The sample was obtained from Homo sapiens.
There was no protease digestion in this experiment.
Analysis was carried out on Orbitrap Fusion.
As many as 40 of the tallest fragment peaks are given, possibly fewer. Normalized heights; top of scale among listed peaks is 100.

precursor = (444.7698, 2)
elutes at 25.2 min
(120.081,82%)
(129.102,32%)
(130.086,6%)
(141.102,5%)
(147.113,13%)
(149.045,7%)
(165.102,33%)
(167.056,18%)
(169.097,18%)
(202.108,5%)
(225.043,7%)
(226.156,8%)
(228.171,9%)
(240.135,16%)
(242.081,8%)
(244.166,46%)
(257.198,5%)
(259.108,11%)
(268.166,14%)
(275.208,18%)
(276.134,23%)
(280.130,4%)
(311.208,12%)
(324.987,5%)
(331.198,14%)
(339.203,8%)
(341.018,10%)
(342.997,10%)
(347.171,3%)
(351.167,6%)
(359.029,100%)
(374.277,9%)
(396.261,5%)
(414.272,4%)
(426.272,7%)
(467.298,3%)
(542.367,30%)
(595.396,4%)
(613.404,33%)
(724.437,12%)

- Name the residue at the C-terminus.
  Lysine, written K.

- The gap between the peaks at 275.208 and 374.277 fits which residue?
  The match is valine (V): gap 99.069, residue mass 99.068.

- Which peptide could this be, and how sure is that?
  FQAPAVKK (high)

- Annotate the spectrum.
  [(147.113, "y1+"), (275.208, "y2+"), (374.277, "y3+"), (542.367, "y5+"), (613.404, "y6+"), (276.134, "b2+"), (347.171, "b3+"), (129.102, "y1-H2O+"), (130.086, "y1-NH3+"), (257.198, "y2-H2O+"), (724.437, "y7-NH3+"), (259.108, "b2-NH3+"), (240.135, "int. APA"), (268.166, "int. PAV"), (339.203, "int. APAV"), (396.261, "int. PAVK"), (120.081, "imm F")]

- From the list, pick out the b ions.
  b2 and b3.

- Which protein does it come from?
  Translocating chain-associated membrane protein 1 (TRAM1, Q15629), residues 329 to 336.

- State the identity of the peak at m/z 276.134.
  The ion b2+ accounts for m/z 276.134: the first 2 residues (FQ), charge 1+.

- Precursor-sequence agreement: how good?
  Calculation gives m/z 444.7687, hence an error of +2.4 ppm.